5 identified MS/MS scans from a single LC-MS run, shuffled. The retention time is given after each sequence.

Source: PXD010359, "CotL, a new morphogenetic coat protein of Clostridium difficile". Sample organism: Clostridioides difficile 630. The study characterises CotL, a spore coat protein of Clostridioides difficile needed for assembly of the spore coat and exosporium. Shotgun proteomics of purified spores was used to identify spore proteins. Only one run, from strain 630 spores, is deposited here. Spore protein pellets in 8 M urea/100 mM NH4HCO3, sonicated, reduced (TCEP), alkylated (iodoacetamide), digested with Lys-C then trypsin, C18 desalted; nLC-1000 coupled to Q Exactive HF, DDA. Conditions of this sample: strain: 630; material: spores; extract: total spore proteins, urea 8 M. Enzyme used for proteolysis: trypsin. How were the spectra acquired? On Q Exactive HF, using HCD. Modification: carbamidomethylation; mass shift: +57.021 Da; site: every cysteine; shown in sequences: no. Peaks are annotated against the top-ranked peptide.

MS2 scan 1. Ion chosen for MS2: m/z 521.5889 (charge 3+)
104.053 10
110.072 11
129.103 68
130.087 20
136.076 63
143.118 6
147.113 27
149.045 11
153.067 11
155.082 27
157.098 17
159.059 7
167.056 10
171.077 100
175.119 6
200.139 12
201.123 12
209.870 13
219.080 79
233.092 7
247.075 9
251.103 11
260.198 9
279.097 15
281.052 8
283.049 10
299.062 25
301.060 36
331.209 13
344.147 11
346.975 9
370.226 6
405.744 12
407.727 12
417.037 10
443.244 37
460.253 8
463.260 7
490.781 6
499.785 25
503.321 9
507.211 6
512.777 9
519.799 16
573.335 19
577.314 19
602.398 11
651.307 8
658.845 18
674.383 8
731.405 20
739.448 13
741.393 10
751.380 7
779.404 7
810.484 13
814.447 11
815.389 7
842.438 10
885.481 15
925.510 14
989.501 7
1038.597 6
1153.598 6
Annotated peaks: 104.053 M immonium, 110.072 H immonium, 129.103 y1-H2O, 130.087 y1-NH3, 136.076 Y immonium, 147.113 y1, 219.080 a2, 247.075 b2, 260.198 y2, 344.147 int. DLD, 370.226 y6^2+, 405.744 y7^2+, 463.260 y8^2+, 503.321 y4, 507.211 int. YDLD, 519.799 y9^2+, 577.314 y10^2+, 658.845 y11^2+, 739.448 y6, 810.484 y7, 925.510 y8, 1038.597 y9
Sequences that fit: {"DMYDLDAHVDKIK": "99%"}
Elution time: 48.5 minutes

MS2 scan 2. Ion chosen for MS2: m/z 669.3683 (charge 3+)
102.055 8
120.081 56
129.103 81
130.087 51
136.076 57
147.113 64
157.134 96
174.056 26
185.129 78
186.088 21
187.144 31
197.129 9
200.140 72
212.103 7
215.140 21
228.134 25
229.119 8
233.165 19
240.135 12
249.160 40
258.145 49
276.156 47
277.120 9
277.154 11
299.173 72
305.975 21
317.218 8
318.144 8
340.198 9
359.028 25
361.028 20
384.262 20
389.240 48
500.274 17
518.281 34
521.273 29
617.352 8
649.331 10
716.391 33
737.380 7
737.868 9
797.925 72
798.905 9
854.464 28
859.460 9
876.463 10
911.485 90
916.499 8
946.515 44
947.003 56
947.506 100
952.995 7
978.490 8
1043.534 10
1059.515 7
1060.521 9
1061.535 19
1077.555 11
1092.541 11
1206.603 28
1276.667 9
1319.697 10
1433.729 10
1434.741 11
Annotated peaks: 102.055 E immonium, 129.103 y1-H2O, 130.087 y1-NH3, 136.076 Y immonium, 147.113 y1, 157.134 a2, 185.129 b2, 186.088 int. AN, 187.144 int. TL-CO, 197.129 int. TL-H2O, 200.140 int. NI-CO, 215.140 int. TL, 228.134 int. NI, 229.119 int. VE, 249.160 int. IY-CO, 258.145 y2-H2O, 276.156 y2, 277.154 int. IY, 299.173 b3, 389.240 y3, 500.274 y4-H2O, 518.281 y4, 617.352 y5, 716.391 y12^2+, 797.925 y13^2+, 854.464 y14^2+, 911.485 y15^2+, 946.515 y8, 947.003 y16^2+, 947.506 y16^2+ 13C, 1061.535 y9, 1276.667 b11
Sequences that fit: {"IANIYTLRN(+0.98)SELVEIEK": "98%"}
Elution time: 72.0 minutes

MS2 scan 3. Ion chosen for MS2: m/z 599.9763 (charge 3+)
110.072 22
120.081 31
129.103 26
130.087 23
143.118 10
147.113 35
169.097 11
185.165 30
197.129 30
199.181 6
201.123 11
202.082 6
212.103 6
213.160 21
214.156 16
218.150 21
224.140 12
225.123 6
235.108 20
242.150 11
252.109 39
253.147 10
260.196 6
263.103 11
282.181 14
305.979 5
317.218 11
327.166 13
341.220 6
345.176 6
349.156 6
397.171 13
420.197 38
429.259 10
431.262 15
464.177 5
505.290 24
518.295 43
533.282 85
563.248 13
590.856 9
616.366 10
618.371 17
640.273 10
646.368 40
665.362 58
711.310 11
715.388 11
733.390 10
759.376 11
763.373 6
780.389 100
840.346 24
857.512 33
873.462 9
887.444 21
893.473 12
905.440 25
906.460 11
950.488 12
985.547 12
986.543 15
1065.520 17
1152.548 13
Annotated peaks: 110.072 H immonium, 120.081 F immonium, 129.103 y1-H2O, 130.087 y1-NH3, 147.113 y1, 169.097 int. PA, 201.123 y2-NH3, 202.082 int. SN, 218.150 y2, 235.108 int. FS, 252.109 b3, 263.103 int. DF, 282.181 int. PAI, 317.218 y3, 420.197 b5, 431.262 y4, 464.177 int. DFSN, 505.290 a6, 518.295 y5, 533.282 b6, 618.371 a7, 646.368 b7, 665.362 y6, 715.388 b8-H2O, 733.390 b8, 780.389 y7, 887.444 b10-H2O, 893.473 y8, 905.440 b10, 950.488 y9, 1065.520 y10, 1152.548 y11
Sequences that fit: {"GGHPAILSN(+0.98)GLDFSNVAK": "99%"}
Elution time: 69.8 minutes

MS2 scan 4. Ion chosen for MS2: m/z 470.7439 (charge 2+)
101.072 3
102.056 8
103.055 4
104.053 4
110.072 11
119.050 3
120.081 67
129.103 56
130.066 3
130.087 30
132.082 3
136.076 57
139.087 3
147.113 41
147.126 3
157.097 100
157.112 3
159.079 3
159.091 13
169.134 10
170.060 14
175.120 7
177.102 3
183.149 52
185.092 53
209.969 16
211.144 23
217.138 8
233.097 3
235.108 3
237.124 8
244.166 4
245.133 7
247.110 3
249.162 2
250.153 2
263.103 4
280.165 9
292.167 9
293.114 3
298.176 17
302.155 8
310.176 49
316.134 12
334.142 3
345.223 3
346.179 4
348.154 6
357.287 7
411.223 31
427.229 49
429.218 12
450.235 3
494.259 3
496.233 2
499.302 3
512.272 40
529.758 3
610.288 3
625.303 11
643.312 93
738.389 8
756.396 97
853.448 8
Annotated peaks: 104.053 M immonium, 129.103 y1-H2O, 130.087 y1-NH3, 136.076 Y immonium, 147.113 y1, 157.097 a2, 183.149 int. PL-CO, 185.092 b2, 211.144 int. PL, 217.138 int. LM-CO, 233.097 int. MT, 245.133 int. LM, 280.165 b3-H2O, 292.167 y2-H2O, 298.176 b3, 310.176 y2, 316.134 int. MTT-H2O, 334.142 int. MTT, 346.179 int. LMT, 411.223 y3, 427.229 y7^2+, 429.218 b4, 494.259 y4-H2O, 512.272 y4, 625.303 y5-H2O, 643.312 y5, 738.389 y6-H2O, 756.396 y6, 853.448 y7
Sequences that fit: {"SPLMTTYK": "99%"}
Elution time: 35.2 minutes

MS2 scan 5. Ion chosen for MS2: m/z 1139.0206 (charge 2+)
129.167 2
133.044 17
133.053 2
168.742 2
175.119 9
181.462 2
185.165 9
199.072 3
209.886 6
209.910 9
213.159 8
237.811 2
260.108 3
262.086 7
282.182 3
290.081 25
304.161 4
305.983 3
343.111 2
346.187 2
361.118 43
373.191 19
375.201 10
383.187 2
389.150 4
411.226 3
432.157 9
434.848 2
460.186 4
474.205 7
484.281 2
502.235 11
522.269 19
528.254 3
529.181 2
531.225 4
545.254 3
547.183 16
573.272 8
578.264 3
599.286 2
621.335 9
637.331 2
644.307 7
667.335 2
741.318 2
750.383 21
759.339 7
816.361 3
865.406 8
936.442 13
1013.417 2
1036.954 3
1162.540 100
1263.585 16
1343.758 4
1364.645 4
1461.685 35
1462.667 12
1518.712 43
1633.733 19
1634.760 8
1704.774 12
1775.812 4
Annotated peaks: 133.044 C(cam) immonium, 175.119 y1, 185.165 a2, 213.159 b2, 260.108 int. VC, 262.086 int. CE-CO, 290.081 int. CE, 304.161 y2, 361.118 int. CEA, 373.191 b3, 375.201 y3, 389.150 int. VCE, 432.157 int. CEAA, 460.186 int. VCEA, 502.235 b4, 522.269 y4, 573.272 b5, 621.335 y5, 644.307 b6, 741.318 b7-H2O, 750.383 y6, 759.339 b7, 816.361 b8, 865.406 y7, 936.442 y8, 1162.540 y10, 1263.585 y11, 1364.645 y12, 1461.685 y13, 1518.712 y14, 1633.733 y15, 1704.774 y16, 1775.812 y17
Sequences that fit: {"LVCEAAN(+0.98)GPTTPEADEVFAER": "99%"}
Elution time: 64.1 minutes